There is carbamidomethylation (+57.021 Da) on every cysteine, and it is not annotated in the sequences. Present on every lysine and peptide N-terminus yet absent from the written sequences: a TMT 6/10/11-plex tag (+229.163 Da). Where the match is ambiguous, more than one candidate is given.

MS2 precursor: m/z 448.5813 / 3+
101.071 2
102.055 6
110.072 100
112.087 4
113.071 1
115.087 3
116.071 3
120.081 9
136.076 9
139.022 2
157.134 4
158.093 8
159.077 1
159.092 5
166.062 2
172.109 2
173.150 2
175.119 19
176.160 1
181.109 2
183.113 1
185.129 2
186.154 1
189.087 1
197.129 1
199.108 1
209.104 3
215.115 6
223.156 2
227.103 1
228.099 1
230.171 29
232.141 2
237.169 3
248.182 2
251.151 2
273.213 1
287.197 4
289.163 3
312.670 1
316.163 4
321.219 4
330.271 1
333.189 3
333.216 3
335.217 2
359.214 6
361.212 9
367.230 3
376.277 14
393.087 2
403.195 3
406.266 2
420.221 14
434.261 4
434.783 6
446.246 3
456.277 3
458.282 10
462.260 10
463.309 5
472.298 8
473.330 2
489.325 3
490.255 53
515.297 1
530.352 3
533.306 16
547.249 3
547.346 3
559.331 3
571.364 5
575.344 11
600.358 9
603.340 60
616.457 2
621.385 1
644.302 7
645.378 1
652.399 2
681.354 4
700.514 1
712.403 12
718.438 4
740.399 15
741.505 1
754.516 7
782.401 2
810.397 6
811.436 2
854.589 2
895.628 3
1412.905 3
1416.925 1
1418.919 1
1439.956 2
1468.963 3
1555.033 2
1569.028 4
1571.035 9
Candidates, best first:
1. MELHALSTGR	confident
Chemical formula: C54[13C]4H99N16[15N]O17S
Calculated monoisotopic mass: 1342.7230 Da
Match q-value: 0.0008
Explained peaks: 175.12 [y(1)], 232.14 [y(2)], 333.19 [y(3)], 420.22 [y(4)], 533.31 [y(5)], 361.21 [b(1)], 490.26 [b(2)], 603.34 [b(3)], 740.40 [b(4)], 811.44 [b(5)], 158.09 [y(1)-NH3], 215.12 [y(2)-NH3], 316.16 [y(3)-NH3], 403.20 [y(4)-NH3], 515.30 [y(5)-H2O], 333.22 [a(1)], 462.26 [a(2)], 575.34 [a(3)], 712.40 [a(4)], 157.13 [int(AL-CO)], 159.08 [int(TG)], 181.11 [int(HA-CO)], 185.13 [int(AL)], 189.09 [int(ST)], 209.10 [int(HA)], 223.16 [int(LH-CO)], 251.15 [int(LH)], 102.06 [imm. E], 110.07 [imm. H], 112.09 [imm. R-NH3], 230.17 [tag ion]

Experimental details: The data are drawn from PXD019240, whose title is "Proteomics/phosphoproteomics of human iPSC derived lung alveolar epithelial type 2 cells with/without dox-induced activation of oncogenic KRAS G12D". Sample origin: Homo sapiens. Recorded for this sample: strain: iPSC line with NKX2-1 GFP and SFTPC tdTomato reporters; material: iPSC-derived alveolar epithelial type 2 cells; genotype: doxycycline-inducible KRAS G12D in AAVS1; extract: whole proteome; tmt mix: doxycycline vs vehicle. The proteins had been digested by trypsin. MS used: Q Exactive HF-X. Where isotope peaks gave a fragment's charge, it was converted to its singly charged m/z.